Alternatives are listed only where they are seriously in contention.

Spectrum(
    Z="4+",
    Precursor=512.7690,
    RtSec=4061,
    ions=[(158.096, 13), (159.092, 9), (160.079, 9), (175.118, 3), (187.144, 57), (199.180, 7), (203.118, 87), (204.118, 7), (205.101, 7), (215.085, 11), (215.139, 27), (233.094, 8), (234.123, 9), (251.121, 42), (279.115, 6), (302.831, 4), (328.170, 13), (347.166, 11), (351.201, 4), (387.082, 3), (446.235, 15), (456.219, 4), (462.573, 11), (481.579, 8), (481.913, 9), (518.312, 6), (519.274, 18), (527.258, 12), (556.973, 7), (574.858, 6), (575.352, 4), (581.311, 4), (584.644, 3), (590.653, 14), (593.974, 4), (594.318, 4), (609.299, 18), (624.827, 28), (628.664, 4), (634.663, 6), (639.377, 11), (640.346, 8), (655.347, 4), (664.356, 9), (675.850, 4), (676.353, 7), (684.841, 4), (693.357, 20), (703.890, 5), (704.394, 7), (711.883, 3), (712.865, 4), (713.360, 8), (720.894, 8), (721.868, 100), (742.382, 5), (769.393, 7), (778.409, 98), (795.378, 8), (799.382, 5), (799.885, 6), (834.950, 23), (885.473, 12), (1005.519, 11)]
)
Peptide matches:
- FMTLLGHSRPIWYVGRD 0.99
Calculated mass: 2047.0462 Da | Matched intensity: 67% | Bonds covered: 12 of 16 | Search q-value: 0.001 | From protein: 2-oxoglutarate dehydrogenase-like, mitochondrial (Ogdhl, E9Q7L0) | Protein positions: 978-994 | Organism: Mus musculus | Specificity: one end was not made by the enzyme
Fragment ions: {"y3": 347.166, "y4": 446.235, "y5": 609.299, "y6": 795.378, "y8": 1005.519, "y9^2+": 581.311, "y10^2+": 624.827, "y11^2+": 693.357, "y11^3+": 462.573, "y12^2+": 721.868, "y12^3+": 481.579, "y13^2+": 778.409, "y13^3+": 519.274, "y14^2+": 834.950, "y14^3+": 556.973, "y15^2+": 885.473, "y15^3+": 590.653, "b2": 279.115, "y11-17^2+": 684.841, "y12-18^2+": 712.865, "y12-17^2+": 713.360, "a2": 251.121, "internal-TL-28": 187.144, "internal-MT-28": 205.101, "internal-MT-18": 215.085, "internal-TL": 215.139, "internal-MT": 233.094, "imm(W)": 159.092, "y12^3+ 13C": 481.913}

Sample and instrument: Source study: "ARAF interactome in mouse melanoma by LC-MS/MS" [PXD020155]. Sample organism: Mus musculus. Recorded for this sample: strain: NRAS-mutated mouse melanoma cells; material: cultured melanoma cells; medium: HAM F-12 with 10% fetal bovine serum; extract: anti-ARAF immunoprecipitation, on-bead tryptic digest. Digestion: trypsin. These are HCD spectra acquired on Q Exactive HF-X.